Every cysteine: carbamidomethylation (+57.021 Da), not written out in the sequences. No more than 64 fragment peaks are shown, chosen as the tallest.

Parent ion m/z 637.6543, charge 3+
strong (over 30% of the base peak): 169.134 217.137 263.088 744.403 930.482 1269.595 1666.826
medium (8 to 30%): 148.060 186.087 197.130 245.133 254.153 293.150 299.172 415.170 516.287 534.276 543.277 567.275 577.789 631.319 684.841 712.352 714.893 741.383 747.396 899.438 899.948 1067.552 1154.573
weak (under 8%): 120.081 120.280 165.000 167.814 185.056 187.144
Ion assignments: y4 at 516.287 | y5 +D at 631.319 | y6 +L at 744.403 | y7 +W at 930.482 | y8 +H at 1067.552 | y8 2+ at 534.276 | y9 +S at 1154.573 | y9 2+ at 577.789 | y10 +D at 1269.595 | y11 2+ +V at 684.841 | y12 2+ +I at 741.383 | y14 +GQ at 1666.826 | y15 2+ +M at 899.438 | b2 +IM at 245.133 | a2 at 217.137 | internal GQ at 186.087 | internal GQI at 299.172
Ranked matches:
1) IMGQIVDSHWLDINNR (0.99)
PTMs: none; Formula: C83H131N25O25S; Monoisotopic mass: 1909.9469 Da; Mass error: -3.0 ppm; Backbone bonds with an ion: 11 of 15; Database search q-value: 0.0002; From protein: Protein arginine N-methyltransferase 9-like (LOC113492954, A0A7E5VE10); Location: 584-599; Species: Trichoplusia ni; Precursor neutral mass: 1909.941 Da; Order taken from the database: G3-Q4, I13-R16

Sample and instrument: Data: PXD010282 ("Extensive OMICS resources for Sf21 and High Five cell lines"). Organisms in this study: Spodoptera frugiperda and Trichoplusia ni. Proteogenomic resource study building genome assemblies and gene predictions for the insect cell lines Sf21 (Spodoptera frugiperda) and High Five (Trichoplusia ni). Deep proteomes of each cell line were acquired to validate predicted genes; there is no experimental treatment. Recorded for this sample: strain: High Five; material: cells; extract: tryptic peptides, high pH reversed-phase prefractionated; method: MaxQuant Andromeda peak list, HCD FTMS. Cleavage enzyme: trypsin. Fragment m/z values are singly charged equivalents where a charge could be assigned, and as recorded otherwise.